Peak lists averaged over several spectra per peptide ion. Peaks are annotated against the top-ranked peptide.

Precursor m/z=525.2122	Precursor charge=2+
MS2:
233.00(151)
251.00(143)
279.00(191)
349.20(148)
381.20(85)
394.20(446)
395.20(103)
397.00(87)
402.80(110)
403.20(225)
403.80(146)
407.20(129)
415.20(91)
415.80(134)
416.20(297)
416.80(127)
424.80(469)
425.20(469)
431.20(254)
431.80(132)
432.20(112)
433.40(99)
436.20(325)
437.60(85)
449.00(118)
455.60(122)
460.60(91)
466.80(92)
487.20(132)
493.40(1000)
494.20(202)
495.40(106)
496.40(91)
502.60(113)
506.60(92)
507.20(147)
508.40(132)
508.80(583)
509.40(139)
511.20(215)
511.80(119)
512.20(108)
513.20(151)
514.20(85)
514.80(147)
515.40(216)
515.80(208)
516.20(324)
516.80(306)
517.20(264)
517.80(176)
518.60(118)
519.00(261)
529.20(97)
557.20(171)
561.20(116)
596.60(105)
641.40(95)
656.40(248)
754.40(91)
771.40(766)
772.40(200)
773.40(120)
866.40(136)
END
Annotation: 279.00 [b2]; 349.20 [y3]; 394.20 [b3]; 395.20 [b3 isotope]; 436.20 [y4]; 493.40 [y5]; 494.20 [y5 isotope]; 516.20 [precursor-H2O(2+)]; 557.20 [b4]; 656.40 [y6]; 771.40 [y7]; 772.40 [y7 isotope]
Suggested sequence: YDDYGSSSR
P(correct): 0.99
Formula: C43H60N12O19; Calculated mass: 1048.4098 Da; Residues the ladder does not order: Y1-D2, S7-R9

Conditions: Organism(s): Danio rerio. MS2 fragmentation method: CID. Low-resolution MS/MS; allow 0.5 m/z on fragment masses.